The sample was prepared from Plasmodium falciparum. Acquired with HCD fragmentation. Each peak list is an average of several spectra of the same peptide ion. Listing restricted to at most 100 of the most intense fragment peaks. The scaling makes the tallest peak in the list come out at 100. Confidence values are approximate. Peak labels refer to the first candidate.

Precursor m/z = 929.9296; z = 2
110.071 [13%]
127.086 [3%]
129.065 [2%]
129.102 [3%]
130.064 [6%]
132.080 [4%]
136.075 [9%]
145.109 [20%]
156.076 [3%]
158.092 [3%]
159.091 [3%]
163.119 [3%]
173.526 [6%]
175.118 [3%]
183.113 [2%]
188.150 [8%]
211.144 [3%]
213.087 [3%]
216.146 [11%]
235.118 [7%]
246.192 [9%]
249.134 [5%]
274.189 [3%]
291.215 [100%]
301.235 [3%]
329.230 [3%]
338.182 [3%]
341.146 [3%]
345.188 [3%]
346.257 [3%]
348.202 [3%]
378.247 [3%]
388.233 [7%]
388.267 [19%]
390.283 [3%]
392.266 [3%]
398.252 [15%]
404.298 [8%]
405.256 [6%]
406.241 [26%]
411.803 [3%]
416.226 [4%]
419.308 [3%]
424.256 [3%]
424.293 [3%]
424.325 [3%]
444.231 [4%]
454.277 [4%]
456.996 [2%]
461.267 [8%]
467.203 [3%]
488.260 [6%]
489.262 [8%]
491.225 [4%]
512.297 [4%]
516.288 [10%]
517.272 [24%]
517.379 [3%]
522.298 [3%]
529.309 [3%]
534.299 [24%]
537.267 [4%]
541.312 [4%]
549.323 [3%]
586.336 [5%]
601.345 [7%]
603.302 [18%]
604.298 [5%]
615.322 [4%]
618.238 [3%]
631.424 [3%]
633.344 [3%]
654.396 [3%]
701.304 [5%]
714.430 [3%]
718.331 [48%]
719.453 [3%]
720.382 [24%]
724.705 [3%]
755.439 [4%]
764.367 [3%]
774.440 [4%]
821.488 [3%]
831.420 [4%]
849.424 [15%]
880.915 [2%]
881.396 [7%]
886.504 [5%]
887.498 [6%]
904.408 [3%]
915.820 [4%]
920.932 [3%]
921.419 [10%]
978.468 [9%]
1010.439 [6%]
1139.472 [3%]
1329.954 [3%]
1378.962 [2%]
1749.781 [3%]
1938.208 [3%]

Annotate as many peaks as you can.
291.215 y1; 718.331 b5; 406.241 y2; 720.382 y4; 517.272 y3-NH3; 534.299 y3; 145.109 whole tag; 603.302 b4; 849.424 y5; 216.146 b1; 516.288 y3-H2O; 921.419 prec-NH3++; 136.075 imm. Y; 978.468 y6; 489.262 b3; 188.150 a1; 461.267 a3; 881.396 b6; 388.233 y2-H2O; 1010.439 b7; 604.298 b4 iso1; 701.304 b5-NH3; 831.420 y5-H2O; 329.230 b2; 920.932 prec-H2O++; 159.091 imm. W; 301.235 a2; 1139.472 b8; 274.189 y1-NH3

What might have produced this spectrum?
{"(itraq4)-ALC(cam)NDYEEWQDK(itraq4)": 0.99}

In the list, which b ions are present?
b1, b2, b3, b4, b5, b6, b7 and b8.

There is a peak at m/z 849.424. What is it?
The ion observed at m/z 849.424 is y5. It represents the last 5 residues (EWQDK), charge 1+.

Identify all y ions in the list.
y1, y2, y3, y4, y5 and y6.